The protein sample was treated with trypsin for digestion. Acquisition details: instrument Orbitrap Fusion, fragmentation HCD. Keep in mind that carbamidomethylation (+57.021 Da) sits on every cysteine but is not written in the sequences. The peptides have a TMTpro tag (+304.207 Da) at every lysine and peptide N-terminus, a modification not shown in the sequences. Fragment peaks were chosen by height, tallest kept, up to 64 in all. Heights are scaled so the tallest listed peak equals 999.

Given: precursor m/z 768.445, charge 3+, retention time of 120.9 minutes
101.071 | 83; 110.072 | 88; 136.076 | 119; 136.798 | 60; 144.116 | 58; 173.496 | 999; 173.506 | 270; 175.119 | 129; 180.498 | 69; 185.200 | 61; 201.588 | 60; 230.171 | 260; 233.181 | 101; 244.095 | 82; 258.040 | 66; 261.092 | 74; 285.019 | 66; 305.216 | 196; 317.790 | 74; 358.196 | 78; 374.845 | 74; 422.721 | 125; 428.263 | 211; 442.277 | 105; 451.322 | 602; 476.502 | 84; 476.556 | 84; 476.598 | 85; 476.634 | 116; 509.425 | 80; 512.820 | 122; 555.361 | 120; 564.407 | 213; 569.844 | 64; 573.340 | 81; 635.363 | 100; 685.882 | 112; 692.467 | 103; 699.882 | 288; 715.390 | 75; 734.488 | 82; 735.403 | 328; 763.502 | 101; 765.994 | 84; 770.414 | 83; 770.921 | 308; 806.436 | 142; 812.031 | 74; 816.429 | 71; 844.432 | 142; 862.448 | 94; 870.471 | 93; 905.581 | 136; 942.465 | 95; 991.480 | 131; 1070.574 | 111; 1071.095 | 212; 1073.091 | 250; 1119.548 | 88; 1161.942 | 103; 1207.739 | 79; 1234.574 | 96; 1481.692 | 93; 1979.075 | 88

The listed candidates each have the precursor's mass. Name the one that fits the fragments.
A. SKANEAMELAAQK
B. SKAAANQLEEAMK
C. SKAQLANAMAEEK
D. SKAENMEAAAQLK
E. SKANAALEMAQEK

SKAENMEAAAQLK, listed as D.

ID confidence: 99%
What each peak is: 451.322 [y1] | 564.407 [y2] | 692.467 [y3] | 763.502 [y4] | 905.581 [y6] | 512.820 [b4^2] | 569.844 [b5^2] | 635.363 [b6^2] | 699.882 [b7^2] | 735.403 [b8^2] | 770.921 [b9^2] | 806.436 [b10^2] | 870.471 [b11^2] | 101.071 [imm(Q)] | 305.216 [whole tag]